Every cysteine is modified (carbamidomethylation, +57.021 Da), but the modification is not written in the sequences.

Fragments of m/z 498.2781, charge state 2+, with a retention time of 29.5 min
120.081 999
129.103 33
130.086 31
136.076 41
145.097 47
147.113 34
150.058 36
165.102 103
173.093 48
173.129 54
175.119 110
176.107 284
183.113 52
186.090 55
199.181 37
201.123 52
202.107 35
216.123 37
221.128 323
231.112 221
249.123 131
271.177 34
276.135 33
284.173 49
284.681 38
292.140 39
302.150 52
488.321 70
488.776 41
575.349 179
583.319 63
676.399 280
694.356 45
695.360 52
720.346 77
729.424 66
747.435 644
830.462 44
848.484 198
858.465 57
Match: FTATSSLLR
Reliability: confident, 99%
Modified residues: none; Molecular formula: C44H74N12O14; Explained intensity: 74%; Bonds covered: 6 of 8; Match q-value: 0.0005; From protein: Medium/long-chain acyl-CoA thioesterase YigI (yigI, P0ADP2); Location: 117-125; Measured neutral mass: 994.542 Da
Assigned peaks:
mz,ion
175.119,y1
488.321,y4
575.349,y5
676.399,y6
747.435,y7
848.484,y8
249.123,b2
271.177,y2-17
729.424,y7-18
231.112,b2-18
302.150,b3-18
221.128,a2
145.097,internal TA-28
173.093,internal TA
173.129,internal SL-28
183.113,internal SL-18
201.123,internal SL
120.081,immonium F

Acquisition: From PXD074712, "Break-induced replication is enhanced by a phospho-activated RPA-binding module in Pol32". Species listed for the study: Escherichia coli and Saccharomyces cerevisiae. Sample conditions: material: recombinant Trx-Pol32 RBM (aa 248-264) fusion protein expressed in E. coli; treatment: in vitro kinase reaction with TAP-tagged Cdc7. Digestion: trypsin. The spectra come from Orbitrap Exploris 480, and fragmentation was by HCD.